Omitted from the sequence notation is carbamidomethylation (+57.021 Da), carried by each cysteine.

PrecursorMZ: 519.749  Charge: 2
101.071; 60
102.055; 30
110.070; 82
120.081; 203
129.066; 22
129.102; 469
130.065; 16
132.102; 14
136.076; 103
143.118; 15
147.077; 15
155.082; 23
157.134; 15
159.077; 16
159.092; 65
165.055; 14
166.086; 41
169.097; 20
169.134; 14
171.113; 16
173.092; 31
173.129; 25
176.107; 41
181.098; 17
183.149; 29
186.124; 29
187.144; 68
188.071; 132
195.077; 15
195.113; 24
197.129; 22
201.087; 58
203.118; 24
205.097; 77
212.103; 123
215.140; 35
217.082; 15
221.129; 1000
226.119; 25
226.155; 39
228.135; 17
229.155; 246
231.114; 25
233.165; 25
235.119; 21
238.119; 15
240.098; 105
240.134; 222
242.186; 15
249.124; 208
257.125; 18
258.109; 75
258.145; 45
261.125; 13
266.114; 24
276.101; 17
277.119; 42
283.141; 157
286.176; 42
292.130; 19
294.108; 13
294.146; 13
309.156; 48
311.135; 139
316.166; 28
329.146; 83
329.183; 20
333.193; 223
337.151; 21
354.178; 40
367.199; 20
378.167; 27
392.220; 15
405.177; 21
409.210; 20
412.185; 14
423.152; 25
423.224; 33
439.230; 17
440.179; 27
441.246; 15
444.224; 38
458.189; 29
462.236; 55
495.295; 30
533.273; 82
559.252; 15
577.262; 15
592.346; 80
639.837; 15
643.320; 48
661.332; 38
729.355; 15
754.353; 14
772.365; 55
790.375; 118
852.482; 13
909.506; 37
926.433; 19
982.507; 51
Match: TFEQAEKW - 99%
Elemental formula: C48H67N11O15
Share of listed intensity explained: 45%
Cleavages seen: 6 of 7
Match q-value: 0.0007
Termini: one end was not made by the enzyme
Order taken from the database: T1-F2
Explained peaks: 101.071 [imm Q] | 102.055 [imm E] | 120.081 [imm F] | 159.092 [imm W] | 205.097 [y1] | 221.129 [a2] | 231.114 [b2-H2O] | 249.124 [b2] | 311.135 [internal EQA-H2O] | 316.166 [y2-NH3] | 329.146 [internal EQA] | 329.183 [internal AEK] | 333.193 [y2] | 378.167 [b3] | 405.177 [internal FEQ] | 444.224 [y3-H2O] | 458.189 [internal EQAE] | 462.236 [y3] | 533.273 [y4] | 559.252 [b5-H2O] | 577.262 [b5] | 643.320 [y5-H2O] | 661.332 [y5] | 772.365 [y6-H2O] | 790.375 [y6]

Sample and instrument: The sample is from Caenorhabditis elegans. Sample details: strain: syp-4::ha(ie29); gfp::cosa-1(meIs8); genotype: HA-tagged SYP-4, GFP-tagged COSA-1; material: meiotic nuclei from germline; time: young adult (48 hours after L1); medium: peptone-enriched nematode growth medium with E. coli OP50; treatment: bait: anti-HA antibody (SYP-4::HA); extract: anti-HA immunoprecipitation, in-gel digestion. Protein digestion was performed with chymotrypsin.